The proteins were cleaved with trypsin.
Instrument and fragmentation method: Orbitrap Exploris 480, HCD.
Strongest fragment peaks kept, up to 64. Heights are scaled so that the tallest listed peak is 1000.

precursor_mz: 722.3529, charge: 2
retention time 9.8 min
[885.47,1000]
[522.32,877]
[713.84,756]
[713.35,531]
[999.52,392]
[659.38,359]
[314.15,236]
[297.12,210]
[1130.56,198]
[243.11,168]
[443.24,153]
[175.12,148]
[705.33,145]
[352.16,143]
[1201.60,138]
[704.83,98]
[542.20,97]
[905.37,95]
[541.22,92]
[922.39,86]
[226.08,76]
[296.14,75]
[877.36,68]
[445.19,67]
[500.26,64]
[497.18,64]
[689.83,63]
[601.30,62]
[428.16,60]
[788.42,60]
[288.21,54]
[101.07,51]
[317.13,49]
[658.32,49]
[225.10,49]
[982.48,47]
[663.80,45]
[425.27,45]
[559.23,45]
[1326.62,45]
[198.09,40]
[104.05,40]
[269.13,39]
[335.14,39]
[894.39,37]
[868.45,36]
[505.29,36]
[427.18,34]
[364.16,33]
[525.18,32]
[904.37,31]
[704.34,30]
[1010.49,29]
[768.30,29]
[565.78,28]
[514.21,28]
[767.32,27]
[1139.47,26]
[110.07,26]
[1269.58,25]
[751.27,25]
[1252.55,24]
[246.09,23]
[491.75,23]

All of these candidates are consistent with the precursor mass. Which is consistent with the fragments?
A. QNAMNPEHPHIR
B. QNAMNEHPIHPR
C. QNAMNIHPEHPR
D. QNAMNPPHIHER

A, peptide QNAMNPEHPHIR. How many b and y ions does each candidate match? 20 for A, 17 for B, 15 for C and 16 for D.

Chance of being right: 99%
Fragment matches: 101.07 a1, 104.05 immonium M, 110.07 immonium H, 175.12 y1, 225.10 b2-18, 226.08 b2-17, 243.11 b2, 246.09 internal MN, 288.21 y2, 296.14 b3-18, 297.12 b3-17, 314.15 b3, 317.13 internal NAM, 364.16 internal PEH, 427.18 b4-18, 428.16 b4-17, 443.24 y7(2+), 445.19 b4, 491.75 y8-17(2+), 500.26 y8(2+), 505.29 y4-17, 522.32 y4, 541.22 b5-18, 542.20 b5-17, 559.23 b5, 565.78 y9(2+), 601.30 y10(2+), 658.32 y11(2+), 659.38 y5, 713.35 p-18(2+), 713.84 p-17(2+), 767.32 b7-18, 768.30 b7-17, 788.42 y6, 868.45 y7-17, 885.47 y7, 894.39 a8, 904.37 b8-18, 905.37 b8-17, 922.39 b8, 982.48 y8-17, 999.52 y8, 1130.56 y9, 1139.47 b10-17, 1201.60 y10, 1252.55 b11-17, 1269.58 b11